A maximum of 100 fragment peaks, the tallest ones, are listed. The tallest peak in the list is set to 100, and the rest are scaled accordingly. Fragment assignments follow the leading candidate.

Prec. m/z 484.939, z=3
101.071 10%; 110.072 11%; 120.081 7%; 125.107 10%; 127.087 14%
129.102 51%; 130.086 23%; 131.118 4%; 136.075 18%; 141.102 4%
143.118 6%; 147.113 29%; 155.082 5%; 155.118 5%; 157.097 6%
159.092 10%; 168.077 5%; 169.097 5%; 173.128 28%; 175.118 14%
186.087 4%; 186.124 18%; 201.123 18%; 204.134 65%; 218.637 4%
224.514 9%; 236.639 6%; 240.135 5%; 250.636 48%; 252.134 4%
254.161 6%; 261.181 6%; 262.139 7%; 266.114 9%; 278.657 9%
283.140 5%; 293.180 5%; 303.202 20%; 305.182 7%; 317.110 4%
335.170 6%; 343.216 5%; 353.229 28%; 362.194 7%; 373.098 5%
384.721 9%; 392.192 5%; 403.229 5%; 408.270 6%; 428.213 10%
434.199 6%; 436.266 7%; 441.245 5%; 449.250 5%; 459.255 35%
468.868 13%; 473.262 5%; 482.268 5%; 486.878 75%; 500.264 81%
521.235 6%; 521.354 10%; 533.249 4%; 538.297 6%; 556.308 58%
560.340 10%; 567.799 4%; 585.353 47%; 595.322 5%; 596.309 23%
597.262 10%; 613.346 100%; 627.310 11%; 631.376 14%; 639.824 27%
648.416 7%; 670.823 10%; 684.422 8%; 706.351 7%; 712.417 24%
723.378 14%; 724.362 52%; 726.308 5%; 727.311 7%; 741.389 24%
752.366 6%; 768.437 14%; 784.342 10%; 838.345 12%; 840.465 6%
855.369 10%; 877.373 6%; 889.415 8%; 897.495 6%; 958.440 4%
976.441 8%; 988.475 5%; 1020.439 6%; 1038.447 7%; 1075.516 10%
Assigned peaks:
* 147.113 = y1 +K
* 204.134 = y2 +G
* 305.182 = y3 +T
* 459.255 = y5 +PG
* 556.308 = y6 +P
* 278.657 = y6^2+
* 741.389 = y8 +QG
* 254.161 = b2 +RP
* 353.229 = b3 +V
* 500.264 = b4 +M[Oxidation]
* 250.636 = b4^2+
* 613.346 = b5 +I
* 712.417 = b6 +V
* 897.495 = b8 +QG
* 449.250 = b8^2+
* 129.102 = y1-H2O
* 130.086 = y1-NH3
* 186.124 = y2-H2O
* 441.245 = y5-H2O
* 538.297 = y6-H2O
* 595.322 = y7-H2O
* 723.378 = y8-H2O
* 724.362 = y8-NH3
* 362.194 = y8-H2O^2+
* 436.266 = b4-CH4SO
* 648.416 = b6-CH4SO
* 585.353 = a5
* 684.422 = a6
* 127.087 = internal GP-CO
* 155.082 = internal GP
* 186.087 = internal QG
* 252.134 = internal GPP
* 283.140 = internal QGP
* 101.071 = Q immonium
First choice: RPVM[Oxidation]IVQGPPGTGK
Probability correct: 99%
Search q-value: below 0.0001 | Neutral mass: 1451.795 Da | Stretches of unproven order: R1-P2, Q7-G8, P10-G11

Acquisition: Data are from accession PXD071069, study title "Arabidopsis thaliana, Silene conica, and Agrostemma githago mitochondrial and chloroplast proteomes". The study asks how loss of mitochondrial tRNA and ribosomal protein genes has reshaped the mitochondrial translation machinery, by comparing proteomes of purified mitochondria, purified chloroplasts and total leaf tissue across flowering plants with different mitochondrial gene content. Two biological replicates were taken per species and sample type. This subset holds the Arabidopsis thaliana purified chloroplast replicates. Sample conditions: organism: Arabidopsis thaliana; strain: Col-0; material: purified chloroplasts from rosette leaves; time: about 9 weeks after sowing; medium: potting mix, short day (10 h light); extract: PreOmics iST lysis, S-trap tryptic digest. enzyme=trypsin. Mass spectrometer Q Exactive HF, fragmentation HCD.